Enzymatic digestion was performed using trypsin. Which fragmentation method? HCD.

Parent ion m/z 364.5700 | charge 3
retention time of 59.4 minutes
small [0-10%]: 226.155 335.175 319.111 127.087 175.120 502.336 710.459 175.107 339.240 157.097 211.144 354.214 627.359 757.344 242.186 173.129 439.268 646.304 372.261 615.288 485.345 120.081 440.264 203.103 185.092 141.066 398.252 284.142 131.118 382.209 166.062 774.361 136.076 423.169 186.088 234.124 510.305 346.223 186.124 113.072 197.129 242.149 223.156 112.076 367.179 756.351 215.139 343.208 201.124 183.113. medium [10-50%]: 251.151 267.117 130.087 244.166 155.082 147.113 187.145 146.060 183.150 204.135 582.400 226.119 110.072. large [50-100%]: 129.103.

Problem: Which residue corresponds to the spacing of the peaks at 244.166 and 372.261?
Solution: gap=128.095; residue=lysine (K); residue mass=128.095

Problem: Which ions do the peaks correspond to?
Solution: y1 +K = 147.113 | y2 +P = 244.166 | y3 +K = 372.261 | y4 +L = 485.345 | y5 +P = 582.400 | y7 +GA = 710.459 | b1 +[Carbamyl]-L = 157.097 | b4 +KPG = 439.268 | b5 +A = 510.305 | y1-NH3 = 130.087 | y2-H2O = 226.155 | b3-NH3++ = 183.113 | a1 = 129.103 | int. PGA = 226.119 | int. PLK = 339.240 | int. KPGA = 354.214

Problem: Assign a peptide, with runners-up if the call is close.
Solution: [Carbamyl]-LKPGAPLKPK (prob. 0.99)

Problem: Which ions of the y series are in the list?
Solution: y1, y2, y3, y4, y5 and y7.

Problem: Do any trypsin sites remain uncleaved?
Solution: No missed sites.

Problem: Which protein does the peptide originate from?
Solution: Filamin-B (FLNB, O75369), residues 242 to 251.

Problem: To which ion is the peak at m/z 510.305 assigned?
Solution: m/z 510.305 is labelled b5, which refers to the first 5 residues (LKPGA), charge 1+.